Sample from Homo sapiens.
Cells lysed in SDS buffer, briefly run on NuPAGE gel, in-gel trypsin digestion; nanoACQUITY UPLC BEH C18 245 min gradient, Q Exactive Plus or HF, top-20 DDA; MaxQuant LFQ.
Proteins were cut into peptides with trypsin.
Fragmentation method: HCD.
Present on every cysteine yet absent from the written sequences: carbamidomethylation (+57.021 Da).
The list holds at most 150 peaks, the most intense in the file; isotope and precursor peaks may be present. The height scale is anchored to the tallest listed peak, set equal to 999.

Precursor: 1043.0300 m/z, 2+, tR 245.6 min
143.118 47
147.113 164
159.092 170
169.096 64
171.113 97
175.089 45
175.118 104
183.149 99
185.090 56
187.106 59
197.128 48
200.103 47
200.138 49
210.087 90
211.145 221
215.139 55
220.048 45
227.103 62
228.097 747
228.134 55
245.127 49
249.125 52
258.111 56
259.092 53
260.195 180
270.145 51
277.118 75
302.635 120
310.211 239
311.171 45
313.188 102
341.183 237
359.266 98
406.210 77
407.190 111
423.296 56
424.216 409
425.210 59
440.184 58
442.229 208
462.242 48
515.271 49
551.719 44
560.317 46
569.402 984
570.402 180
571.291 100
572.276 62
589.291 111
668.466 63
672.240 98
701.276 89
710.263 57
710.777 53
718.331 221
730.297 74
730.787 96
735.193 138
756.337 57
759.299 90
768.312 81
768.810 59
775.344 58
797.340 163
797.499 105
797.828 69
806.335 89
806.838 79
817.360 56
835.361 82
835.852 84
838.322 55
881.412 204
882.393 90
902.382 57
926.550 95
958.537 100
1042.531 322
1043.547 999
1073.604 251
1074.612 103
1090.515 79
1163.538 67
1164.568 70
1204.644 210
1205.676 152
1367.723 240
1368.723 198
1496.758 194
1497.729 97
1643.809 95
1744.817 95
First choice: (ac)-ANITFEYMFEEVPIVIK
Estimated confidence: firm
Not ruled out: nothing close
Mods: acetylation on the N-terminus; Mass error: -4.1 ppm; Matched intensity: 56%; Cleavages seen: 14 of 16; Species: Homo sapiens; Precursor neutral mass: 2084.045 Da
Fragment matches:
147.113: y1+
183.149: PI-CO internal
197.128: VP internal
200.103: a2+
200.138: NI-CO internal
210.087: b2-H2O+
211.145: PI internal
215.139: IT internal
228.097: b2+
228.134: NI internal
259.092: EE internal
260.195: y2+
277.118: FE internal
310.211: VPI internal
313.188: a3+
341.183: b3+
359.266: y3+
423.296: PIVI internal
424.216: b4-H2O+
425.210: b4-NH3+
442.229: b4+
569.402: y5+
570.402: y5+ M+1
571.291: b5-H2O+
572.276: b5-NH3+
589.291: b5+
668.466: y6+
718.331: b6+
797.499: y7+
881.412: b7+
926.550: y8+
1073.604: y9+
1074.612: y9+ M+1
1204.644: y10+
1367.723: y11+
1368.723: y11+ M+1
1496.758: y12+
1643.809: y13+